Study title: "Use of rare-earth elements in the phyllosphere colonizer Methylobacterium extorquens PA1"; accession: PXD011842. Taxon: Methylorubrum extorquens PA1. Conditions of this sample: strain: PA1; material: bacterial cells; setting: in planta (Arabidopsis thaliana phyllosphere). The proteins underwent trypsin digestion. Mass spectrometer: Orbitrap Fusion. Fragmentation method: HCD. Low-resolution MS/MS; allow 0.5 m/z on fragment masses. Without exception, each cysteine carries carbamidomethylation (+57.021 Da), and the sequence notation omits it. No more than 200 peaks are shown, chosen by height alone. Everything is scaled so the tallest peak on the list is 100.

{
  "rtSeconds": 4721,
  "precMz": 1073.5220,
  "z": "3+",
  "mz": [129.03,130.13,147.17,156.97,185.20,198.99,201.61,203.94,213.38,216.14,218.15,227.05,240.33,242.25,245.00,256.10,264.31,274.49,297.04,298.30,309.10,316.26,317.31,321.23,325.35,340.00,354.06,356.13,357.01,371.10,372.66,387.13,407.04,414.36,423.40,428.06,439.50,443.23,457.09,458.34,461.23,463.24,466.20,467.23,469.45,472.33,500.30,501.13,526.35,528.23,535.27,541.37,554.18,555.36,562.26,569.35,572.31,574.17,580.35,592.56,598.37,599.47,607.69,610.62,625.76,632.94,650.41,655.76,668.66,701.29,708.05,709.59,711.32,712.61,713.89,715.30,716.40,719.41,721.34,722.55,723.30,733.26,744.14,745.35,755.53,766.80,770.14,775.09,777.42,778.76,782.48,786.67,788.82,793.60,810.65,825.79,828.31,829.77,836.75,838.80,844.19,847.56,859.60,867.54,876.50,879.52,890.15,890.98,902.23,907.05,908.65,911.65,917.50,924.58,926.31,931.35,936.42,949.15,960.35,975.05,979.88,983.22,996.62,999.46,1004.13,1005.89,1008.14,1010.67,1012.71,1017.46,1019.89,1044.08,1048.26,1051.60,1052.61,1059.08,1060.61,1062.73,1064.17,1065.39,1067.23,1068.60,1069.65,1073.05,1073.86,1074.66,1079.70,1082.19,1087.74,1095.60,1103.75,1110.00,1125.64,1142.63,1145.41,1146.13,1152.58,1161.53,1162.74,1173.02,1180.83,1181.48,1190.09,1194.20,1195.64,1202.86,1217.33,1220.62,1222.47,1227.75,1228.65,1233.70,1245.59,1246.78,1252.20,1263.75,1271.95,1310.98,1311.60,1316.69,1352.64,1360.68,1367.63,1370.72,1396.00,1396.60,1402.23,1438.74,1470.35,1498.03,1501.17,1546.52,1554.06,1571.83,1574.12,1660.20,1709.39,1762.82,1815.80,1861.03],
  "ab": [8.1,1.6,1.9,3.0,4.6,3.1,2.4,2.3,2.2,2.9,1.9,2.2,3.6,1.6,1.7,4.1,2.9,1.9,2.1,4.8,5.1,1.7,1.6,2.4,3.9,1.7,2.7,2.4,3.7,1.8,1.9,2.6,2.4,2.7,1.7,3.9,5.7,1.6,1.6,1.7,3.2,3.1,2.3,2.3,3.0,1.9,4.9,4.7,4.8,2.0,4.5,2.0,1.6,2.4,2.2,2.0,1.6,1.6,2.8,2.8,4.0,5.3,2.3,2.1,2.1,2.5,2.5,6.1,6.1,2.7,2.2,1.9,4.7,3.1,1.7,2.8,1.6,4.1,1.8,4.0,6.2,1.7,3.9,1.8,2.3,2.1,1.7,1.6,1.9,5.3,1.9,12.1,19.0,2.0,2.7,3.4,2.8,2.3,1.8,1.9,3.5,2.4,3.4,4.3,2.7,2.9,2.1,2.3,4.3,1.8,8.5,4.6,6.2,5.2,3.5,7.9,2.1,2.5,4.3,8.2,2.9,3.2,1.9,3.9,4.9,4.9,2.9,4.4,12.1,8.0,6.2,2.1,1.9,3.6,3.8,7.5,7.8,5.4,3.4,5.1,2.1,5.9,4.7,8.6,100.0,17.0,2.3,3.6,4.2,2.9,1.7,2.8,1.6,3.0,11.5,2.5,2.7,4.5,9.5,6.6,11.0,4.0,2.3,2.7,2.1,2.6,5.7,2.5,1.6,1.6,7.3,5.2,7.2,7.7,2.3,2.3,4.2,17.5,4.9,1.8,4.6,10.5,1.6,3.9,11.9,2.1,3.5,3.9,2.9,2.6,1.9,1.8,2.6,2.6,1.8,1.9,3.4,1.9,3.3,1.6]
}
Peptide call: ALLMAVMEAQQWCDKPENRDEMAAIVAK - firm, 99%
Mods: only the fixed ones
Formula: C137H224N38O43S4
Precursor mass error: +1.5 ppm
Share of listed intensity explained: 14%
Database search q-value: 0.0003
Precursor neutral mass: 3217.544 Da
Order taken from the database: A1-L2, M7-E8, W12-C13, K15-E17, R19-D20, E21-M22, A23-V26
Assigned peaks: [(147.17, "y1"), (218.15, "y2"), (572.31, "y6"), (1103.75, "y10"), (1217.33, "y11"), (1571.83, "y14"), (786.67, "y14++"), (844.19, "y15++"), (1017.46, "y17++"), (1145.41, "y19++"), (1180.83, "y20++"), (1310.98, "y22++"), (1396.00, "y24++"), (185.20, "b2"), (298.30, "b3"), (500.30, "b5"), (599.47, "b6"), (1194.20, "b20++"), (1501.17, "b26++"), (129.03, "y1-H2O")]